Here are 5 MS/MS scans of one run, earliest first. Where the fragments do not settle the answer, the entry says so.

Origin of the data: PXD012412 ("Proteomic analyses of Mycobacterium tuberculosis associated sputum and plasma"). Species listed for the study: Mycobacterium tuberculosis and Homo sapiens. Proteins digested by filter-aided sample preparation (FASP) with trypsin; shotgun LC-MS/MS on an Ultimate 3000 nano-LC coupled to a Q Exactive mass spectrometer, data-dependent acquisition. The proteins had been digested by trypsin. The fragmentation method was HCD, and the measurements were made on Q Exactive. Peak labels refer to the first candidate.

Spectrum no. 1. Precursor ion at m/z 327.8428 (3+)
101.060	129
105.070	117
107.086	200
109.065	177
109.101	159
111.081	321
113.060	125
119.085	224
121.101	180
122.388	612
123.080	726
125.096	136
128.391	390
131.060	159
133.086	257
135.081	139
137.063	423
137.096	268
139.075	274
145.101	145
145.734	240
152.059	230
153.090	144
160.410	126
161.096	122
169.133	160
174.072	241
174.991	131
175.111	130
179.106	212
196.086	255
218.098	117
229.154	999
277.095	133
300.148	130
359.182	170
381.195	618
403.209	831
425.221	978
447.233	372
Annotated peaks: no assignments
Plausible peptides: no confident match

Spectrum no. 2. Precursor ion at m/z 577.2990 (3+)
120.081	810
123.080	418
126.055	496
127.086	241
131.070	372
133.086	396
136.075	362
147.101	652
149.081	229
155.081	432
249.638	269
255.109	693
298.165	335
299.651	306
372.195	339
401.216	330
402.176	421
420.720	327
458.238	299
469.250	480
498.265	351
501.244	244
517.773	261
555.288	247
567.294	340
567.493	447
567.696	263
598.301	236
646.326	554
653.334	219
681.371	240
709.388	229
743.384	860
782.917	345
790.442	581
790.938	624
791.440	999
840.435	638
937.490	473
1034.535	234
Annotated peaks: no assignments
Plausible peptides: unassigned

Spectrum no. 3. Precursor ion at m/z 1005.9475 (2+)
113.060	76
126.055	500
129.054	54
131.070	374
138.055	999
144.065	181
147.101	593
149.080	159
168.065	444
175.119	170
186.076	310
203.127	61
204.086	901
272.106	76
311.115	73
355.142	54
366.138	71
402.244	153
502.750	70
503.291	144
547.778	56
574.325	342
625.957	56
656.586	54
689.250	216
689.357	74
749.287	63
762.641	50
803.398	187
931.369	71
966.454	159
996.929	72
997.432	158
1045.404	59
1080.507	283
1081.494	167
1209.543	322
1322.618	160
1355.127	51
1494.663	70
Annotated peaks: {"175.119": "y1 +R", "402.244": "y3 +QV", "503.291": "y4 +T", "574.325": "y5 +A", "689.357": "y6 +D", "803.398": "y7 +N", "966.454": "y8 +Y", "1080.507": "y9 +N", "1209.543": "y10 +E", "1322.618": "y11 +I", "1494.663": "y13 +GD", "272.106": "b2 +C[+39.9949]K", "689.250": "b7", "931.369": "b9 +IE", "1045.404": "b10 +N", "355.142": "b3-H2O", "996.929": "parent-H2O^2+", "997.432": "parent-NH3^2+"}
Plausible peptides:
#1 C[+39.9949]KTGSGDIENYNDATQVR, probability 75%

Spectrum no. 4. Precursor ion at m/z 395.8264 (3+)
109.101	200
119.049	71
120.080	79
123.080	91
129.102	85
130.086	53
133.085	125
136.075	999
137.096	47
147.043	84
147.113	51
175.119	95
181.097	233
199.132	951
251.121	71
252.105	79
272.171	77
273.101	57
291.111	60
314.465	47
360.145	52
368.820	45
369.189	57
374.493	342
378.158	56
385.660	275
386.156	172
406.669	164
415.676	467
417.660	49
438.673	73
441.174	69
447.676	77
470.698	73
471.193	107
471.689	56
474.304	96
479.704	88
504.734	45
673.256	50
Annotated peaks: {"175.119": "y1 +R", "272.171": "y2 +P", "447.676": "y7^2+", "369.189": "y3-NH3", "415.676": "y7-CH4SO^2+", "438.673": "y7-H2O^2+", "374.493": "parent-CH4SO^3+", "136.075": "imm Y"}
Plausible peptides:
#1 YQPM[+15.9949]EPNPR and a calcium ion in place of two protons (+37.947 Da), position not fixed by the fragments, probability 25%

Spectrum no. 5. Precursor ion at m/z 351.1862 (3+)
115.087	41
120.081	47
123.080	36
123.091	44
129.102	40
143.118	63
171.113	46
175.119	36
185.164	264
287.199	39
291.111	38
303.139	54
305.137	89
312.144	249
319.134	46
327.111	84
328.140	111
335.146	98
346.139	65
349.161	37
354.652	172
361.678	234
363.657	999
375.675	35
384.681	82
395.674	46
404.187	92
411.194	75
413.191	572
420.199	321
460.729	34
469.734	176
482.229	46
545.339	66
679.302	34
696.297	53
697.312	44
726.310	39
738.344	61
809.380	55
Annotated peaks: no assignments
Plausible peptides: unknown